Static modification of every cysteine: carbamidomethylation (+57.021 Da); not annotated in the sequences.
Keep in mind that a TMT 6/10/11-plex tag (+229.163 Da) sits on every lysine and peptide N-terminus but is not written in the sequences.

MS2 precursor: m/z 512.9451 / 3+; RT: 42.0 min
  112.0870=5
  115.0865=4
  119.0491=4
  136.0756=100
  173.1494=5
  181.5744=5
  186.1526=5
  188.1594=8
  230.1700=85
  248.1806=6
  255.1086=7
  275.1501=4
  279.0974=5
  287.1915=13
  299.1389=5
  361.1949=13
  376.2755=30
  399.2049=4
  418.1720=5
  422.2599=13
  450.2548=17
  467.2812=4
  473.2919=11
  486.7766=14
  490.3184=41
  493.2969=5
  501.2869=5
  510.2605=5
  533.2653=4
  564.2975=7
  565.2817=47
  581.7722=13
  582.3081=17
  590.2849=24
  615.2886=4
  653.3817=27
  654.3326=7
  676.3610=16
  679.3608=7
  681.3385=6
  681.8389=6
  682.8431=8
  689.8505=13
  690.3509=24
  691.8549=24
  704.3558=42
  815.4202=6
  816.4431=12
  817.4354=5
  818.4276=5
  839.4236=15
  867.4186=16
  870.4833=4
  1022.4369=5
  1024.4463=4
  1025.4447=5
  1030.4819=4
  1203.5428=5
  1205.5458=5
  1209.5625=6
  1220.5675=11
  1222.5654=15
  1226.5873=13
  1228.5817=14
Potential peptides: {"GYDRYYNK": "firm"}
PTMs: only the fixed ones; Molecular formula: C65[13C]8H107N15[15N]2O19; Monoisotopic mass: 1535.8138 Da; Mass error: -0.2 ppm; Protein's organism: Mus musculus; Measured neutral mass: 1535.813 Da; Residues whose order the peaks leave open: none
Labelled peaks: [(136.0756, "imm(Y)"), (230.1700, "intact tag"), (565.2817, "b3"), (704.3558, "b4-NH3"), (490.3184, "y2"), (376.2755, "y1"), (653.3817, "y3"), (450.2548, "b2"), (867.4186, "b5-NH3"), (486.7766, "y5++"), (361.1949, "b4++"), (287.1915, "b1"), (422.2599, "a2"), (816.4431, "y4"), (473.2919, "y2-NH3"), (112.0870, "imm(R-NH3)"), (279.0974, "internal-YD"), (1030.4819, "b6-NH3")]

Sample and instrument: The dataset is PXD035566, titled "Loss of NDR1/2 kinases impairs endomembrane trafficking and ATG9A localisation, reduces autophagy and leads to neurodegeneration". Organism: Mus musculus. Recorded for this sample: strain: C57BL/6J background; material: hippocampus; time: postnatal day 20; extract: total proteome (phospho-enrichment flow-through), high-pH reversed-phase fraction; tmt mix: 5 control and 5 Ndr1/2 double knockout hippocampi; fraction: high-pH fraction 4. The peptides come from proteins digested with trypsin. Mass spectrometer Orbitrap Eclipse, fragmentation HCD.